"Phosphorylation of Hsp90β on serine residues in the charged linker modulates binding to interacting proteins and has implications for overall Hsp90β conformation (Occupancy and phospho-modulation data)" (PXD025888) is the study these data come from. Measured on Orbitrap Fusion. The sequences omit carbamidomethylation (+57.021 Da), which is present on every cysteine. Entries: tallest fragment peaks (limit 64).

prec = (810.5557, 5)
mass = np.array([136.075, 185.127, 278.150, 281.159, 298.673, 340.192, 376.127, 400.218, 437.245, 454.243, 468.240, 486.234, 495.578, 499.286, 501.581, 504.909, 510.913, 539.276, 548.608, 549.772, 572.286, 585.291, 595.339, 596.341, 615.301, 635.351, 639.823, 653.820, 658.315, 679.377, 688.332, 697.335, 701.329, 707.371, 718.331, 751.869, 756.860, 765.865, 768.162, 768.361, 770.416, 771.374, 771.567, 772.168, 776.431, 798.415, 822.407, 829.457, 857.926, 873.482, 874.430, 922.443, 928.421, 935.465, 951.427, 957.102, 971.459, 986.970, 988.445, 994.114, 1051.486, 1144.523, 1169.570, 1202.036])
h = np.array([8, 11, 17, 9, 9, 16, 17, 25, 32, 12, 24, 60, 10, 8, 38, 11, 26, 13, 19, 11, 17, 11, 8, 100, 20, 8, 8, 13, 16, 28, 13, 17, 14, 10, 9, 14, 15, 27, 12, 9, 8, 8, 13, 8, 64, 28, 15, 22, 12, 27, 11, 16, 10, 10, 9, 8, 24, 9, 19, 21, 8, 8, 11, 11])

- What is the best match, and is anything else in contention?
  1. NR(+10.01)PGLSYHYAHSHLAEEEGEDK(+8.01)EDS(+79.97)QPPT(+79.97)PVSQR(+10.01) (very high)

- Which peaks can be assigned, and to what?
  Imm-Y at 136.075; y1 at 185.127; b2 at 281.159; y5²⁺ at 298.673; y6-H3PO4²⁺ at 340.192; int PPT(+79.97) at 376.127; y3 at 400.218; y8-H3PO4²⁺ at 437.245; b8²⁺ at 468.240; y8²⁺ at 486.234; y4 at 499.286; b13³⁺ at 510.913; b14³⁺ at 548.608; b9²⁺ at 549.772; b15³⁺ at 572.286; b10²⁺ at 585.291; y5 at 596.341; b16³⁺ at 615.301; b6 at 635.351; b11²⁺ at 653.820; b17³⁺ at 658.315; y6-H3PO4 at 679.377; b12-H2O²⁺ at 688.332; b12²⁺ at 697.335; b18³⁺ at 701.329; b13-H2O²⁺ at 756.860; b13²⁺ at 765.865; a7 at 770.416; y7-H3PO4 at 776.431; b7 at 798.415; b14²⁺ at 822.407; b15²⁺ at 857.926; y8-H3PO4 at 873.482; b16²⁺ at 922.443; b24³⁺ at 928.421; b8 at 935.465; y8 at 971.459; b17²⁺ at 986.970; b18²⁺ at 1051.486; b20²⁺ at 1144.523; b10 at 1169.570; b21²⁺ at 1202.036

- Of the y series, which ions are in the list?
  y1, y3, y4, y5 and y8.

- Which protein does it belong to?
  Zinc finger protein ubi-d4 (DPF2, Q92785), residues 220 to 253.

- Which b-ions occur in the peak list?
  b2, b6, b7, b8, b9, b10, b11, b12, b13, b14, b15, b16, b17, b18, b20, b21 and b24.